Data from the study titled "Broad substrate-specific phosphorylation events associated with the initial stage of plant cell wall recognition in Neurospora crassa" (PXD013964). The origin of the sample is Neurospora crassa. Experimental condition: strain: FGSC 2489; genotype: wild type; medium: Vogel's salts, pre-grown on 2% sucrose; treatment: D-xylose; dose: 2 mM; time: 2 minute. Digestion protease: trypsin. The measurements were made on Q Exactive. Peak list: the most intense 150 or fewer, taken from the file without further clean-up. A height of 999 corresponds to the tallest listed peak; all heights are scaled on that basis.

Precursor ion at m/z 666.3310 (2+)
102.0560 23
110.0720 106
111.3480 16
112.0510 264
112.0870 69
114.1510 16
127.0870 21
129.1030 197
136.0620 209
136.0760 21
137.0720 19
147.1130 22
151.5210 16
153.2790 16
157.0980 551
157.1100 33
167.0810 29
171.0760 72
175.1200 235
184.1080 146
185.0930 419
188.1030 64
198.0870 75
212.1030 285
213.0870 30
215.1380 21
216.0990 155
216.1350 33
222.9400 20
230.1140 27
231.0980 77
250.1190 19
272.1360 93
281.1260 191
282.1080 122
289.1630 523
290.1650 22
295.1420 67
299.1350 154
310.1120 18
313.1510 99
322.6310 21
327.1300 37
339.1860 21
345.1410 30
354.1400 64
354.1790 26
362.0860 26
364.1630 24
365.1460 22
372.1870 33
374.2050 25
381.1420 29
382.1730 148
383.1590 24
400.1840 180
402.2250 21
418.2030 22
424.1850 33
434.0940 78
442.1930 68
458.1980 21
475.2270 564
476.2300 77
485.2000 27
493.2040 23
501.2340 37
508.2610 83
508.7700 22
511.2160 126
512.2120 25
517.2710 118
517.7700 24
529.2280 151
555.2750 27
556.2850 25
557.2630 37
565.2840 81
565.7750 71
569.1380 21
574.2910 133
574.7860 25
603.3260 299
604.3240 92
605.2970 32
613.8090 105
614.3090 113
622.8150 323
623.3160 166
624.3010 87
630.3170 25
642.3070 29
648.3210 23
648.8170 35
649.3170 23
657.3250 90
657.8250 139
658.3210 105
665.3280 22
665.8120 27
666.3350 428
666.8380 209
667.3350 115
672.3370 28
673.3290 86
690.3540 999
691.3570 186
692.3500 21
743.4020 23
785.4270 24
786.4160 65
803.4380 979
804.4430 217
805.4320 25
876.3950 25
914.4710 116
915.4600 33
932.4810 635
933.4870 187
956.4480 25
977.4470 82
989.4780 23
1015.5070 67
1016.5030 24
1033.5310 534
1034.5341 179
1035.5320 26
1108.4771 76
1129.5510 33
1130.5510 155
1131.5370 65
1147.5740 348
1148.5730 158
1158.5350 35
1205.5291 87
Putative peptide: SPNTELSKGENR (confident)
Mods: none
Formula: C53H90N18O22
Precursor error: -0.2 ppm
Cleavages seen: 11 of 11
Taxon: Neurospora crassa
Fragment ions: immonium E = 102.0560 | immonium R-NH3 = 112.0870 | a2 = 157.0980 | y1-H2O = 157.1100 | b2-H2O = 167.0810 | y1 = 175.1200 | int(PN-CO) = 184.1080 | b2 = 185.0930 | int(NT-CO) = 188.1030 | int(NT-H2O) = 198.0870 | int(PN) = 212.1030 | int(TE-H2O) = 213.0870 | int(NT) = 216.0990 | int(SK) = 216.1350 | int(TE) = 231.0980 | y2-NH3 = 272.1360 | b3-H2O = 281.1260 | b3-NH3 = 282.1080 | y2 = 289.1630 | y2 isotope = 290.1650 | int(PNT-H2O) = 295.1420 | b3 = 299.1350 | int(PNT) = 313.1510 | int(NTE-H2O) = 327.1300 | int(NTE) = 345.1410 | a4 = 372.1870 | b4-H2O = 382.1730 | b4-NH3 = 383.1590 | b4 = 400.1840 | y7 2+ = 402.2250 | y3 = 418.2030 | int(PNTE) = 442.1930 | y4-NH3 = 458.1980 | y4 = 475.2270 | y4 isotope = 476.2300 | a5 = 501.2340 | y9-H2O 2+ = 508.2610 | b5-H2O = 511.2160 | y9 2+ = 517.2710 | y9 2+ isotope = 517.7700 | b5 = 529.2280 | int(PNTEL) = 555.2750 | y10-H2O 2+ = 565.2840 | y10-NH3 2+ = 565.7750 | y10 2+ = 574.2910 | y5 = 603.3260 | y5 isotope = 604.3240 | y11-H2O 2+ = 613.8090 | y11-NH3 2+ = 614.3090 | y11 2+ = 622.8150 | y11 2+ isotope = 623.3160 | b6-H2O = 624.3010 | b6 = 642.3070 | precursor-H2O 2+ = 657.3250 | precursor-NH3 2+ = 657.8250 | precursor-NH3 2+ isotope = 658.3210 | precursor 2+ = 666.3350 | precursor 2+ isotope = 666.8380 | precursor 2+ 2nd isotope = 667.3350 | y6-H2O = 672.3370 | y6-NH3 = 673.3290 | y6 = 690.3540 | y6 isotope = 691.3570 | y7-H2O = 785.4270 | y7-NH3 = 786.4160 | y7 = 803.4380 | y7 isotope = 804.4430 | b9 = 914.4710 | y8-NH3 = 915.4600 | y8 = 932.4810 | y8 isotope = 933.4870 | y9-H2O = 1015.5070 | y9-H2O isotope = 1016.5030 | y9 = 1033.5310 | y9 isotope = 1034.5341 | y9 2nd isotope = 1035.5320 | y10-H2O = 1129.5510 | y10-NH3 = 1130.5510 | y10 = 1147.5740 | y10 isotope = 1148.5730